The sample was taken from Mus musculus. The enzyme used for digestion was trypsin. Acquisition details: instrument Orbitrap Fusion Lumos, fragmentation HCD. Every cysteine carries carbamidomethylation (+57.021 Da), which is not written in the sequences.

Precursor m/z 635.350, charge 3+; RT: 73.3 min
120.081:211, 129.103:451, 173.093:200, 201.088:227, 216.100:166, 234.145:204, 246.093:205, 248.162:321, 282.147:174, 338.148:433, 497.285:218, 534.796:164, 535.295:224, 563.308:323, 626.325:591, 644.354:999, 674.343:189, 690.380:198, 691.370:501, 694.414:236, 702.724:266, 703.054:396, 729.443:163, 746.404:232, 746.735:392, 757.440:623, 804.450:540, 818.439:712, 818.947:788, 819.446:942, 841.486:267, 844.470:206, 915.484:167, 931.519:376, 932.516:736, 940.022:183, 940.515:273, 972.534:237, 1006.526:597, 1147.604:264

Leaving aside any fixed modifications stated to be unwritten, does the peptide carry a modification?
No, nothing to report.

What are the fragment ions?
{"y2": 234.145, "y5": 563.308, "y6": 691.370, "y7": 804.450, "y8": 932.516, "y10": 1147.604, "b5": 497.285, "b6": 644.354, "b7": 757.440, "b8": 844.470, "b9": 972.534, "y1-H2O": 129.103, "y3-H2O(2+)": 173.093, "y6-NH3": 674.343, "y8-NH3": 915.484, "a7": 729.443, "immonium F": 120.081}

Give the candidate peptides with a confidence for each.
RPTAAFISQQLQSLESK
Confidence: firm
Alternative assignments: none

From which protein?
Adhesion G-protein coupled receptor G1 (Adgrg1, Q8K209), residues 199 to 215.

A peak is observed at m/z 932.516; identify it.
The peak at m/z 932.516 is y8: the last 8 residues (QLQSLESK), charge 1+.

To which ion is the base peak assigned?
The m/z 644.354 peak is b6, meaning the first 6 residues (RPTAAF), charge 1+.

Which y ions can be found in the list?
y2, y5, y6, y7, y8 and y10.